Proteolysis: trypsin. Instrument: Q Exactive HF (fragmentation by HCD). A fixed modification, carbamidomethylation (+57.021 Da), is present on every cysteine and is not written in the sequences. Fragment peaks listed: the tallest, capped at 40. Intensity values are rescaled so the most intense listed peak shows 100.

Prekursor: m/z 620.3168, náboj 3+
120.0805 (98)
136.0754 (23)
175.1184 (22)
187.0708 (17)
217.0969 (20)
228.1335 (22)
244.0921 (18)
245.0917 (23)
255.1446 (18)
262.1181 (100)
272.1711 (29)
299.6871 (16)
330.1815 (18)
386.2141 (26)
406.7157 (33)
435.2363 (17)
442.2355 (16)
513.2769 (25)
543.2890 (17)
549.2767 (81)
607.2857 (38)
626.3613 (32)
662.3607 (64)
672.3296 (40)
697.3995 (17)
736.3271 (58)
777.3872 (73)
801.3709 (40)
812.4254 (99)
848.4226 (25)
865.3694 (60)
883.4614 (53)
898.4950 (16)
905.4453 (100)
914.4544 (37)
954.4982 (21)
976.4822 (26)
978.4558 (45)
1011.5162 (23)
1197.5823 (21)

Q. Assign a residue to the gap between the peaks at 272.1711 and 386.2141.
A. Delta = 114.0430; match: asparagine (N) (residue mass 114.0429).

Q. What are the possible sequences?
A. IRENIADAAGADLYNPR
Assignment confidence: 99%

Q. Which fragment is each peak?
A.
175.12,y1
272.17,y2
386.21,y3
549.28,y4
662.36,y5
777.39,y6
848.42,y7
905.45,y8
976.48,y9
513.28,b4
626.36,b5
697.40,b6
812.43,b7
406.72,b7²⁺
883.46,b8
442.24,b8²⁺
954.50,b9
1011.52,b10
1197.58,b12
255.14,y2-NH3
187.07,AD internal
228.13,NI internal
244.09,EN internal
136.08,Imm-Y

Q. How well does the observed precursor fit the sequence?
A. m/z (calc) = 620.3184; error = -2.6 ppm.